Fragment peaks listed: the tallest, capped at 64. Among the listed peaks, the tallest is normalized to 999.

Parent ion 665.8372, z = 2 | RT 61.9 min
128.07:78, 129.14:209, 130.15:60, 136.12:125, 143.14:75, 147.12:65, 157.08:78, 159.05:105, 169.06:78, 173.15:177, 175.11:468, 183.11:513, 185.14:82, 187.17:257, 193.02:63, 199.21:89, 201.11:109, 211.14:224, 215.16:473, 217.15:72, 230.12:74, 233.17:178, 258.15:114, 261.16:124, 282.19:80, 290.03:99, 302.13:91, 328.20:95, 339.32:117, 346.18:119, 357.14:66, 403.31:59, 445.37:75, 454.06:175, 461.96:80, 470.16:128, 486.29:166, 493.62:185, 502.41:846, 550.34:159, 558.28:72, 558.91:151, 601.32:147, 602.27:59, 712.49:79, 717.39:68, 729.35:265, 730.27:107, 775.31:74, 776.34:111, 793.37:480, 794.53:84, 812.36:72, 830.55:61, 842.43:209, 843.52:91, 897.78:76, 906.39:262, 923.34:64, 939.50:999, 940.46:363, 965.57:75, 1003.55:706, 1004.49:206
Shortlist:
1. VDIPLQDM[Oxidation]IDR	99%
Mods: oxidation on M8
Chemical formula: C56H95N15O20S
Monoisotopic mass: 1329.6599 Da
Error: -0.0 ppm
Explained intensity: 40%
Bond coverage: 7 of 10
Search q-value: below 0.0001
Source protein: 3-hydroxyacyl-CoA dehydrogenase (MSMEG_5720, A0R465)
Residues: 628-638
Order taken from the database: V1-D2, Q6-D7, I9-D10
Marked peaks:
157.08 y1-H2O
175.11 y1
187.17 a2
215.16 b2
328.20 b3
403.31 y3
502.41 y8(2+)
550.34 y4
558.91 y9(2+)
775.31 y6-H2O
776.34 y6-NH3
793.37 y6
794.53 y6+i
906.39 y7
1003.55 y8
1004.49 y8+i

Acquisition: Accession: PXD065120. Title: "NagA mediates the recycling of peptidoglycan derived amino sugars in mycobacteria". Origin (species): Mycolicibacterium smegmatis. Experimental condition: material: whole cells; medium: Middlebrook 7H9; time: mid-exponential phase (OD600 0.8); genotype: nagA deletion mutant. Peptides were produced with trypsin as the protease. Spectra were acquired on Orbitrap Fusion. Expect fragment mass errors of up to 0.5 m/z.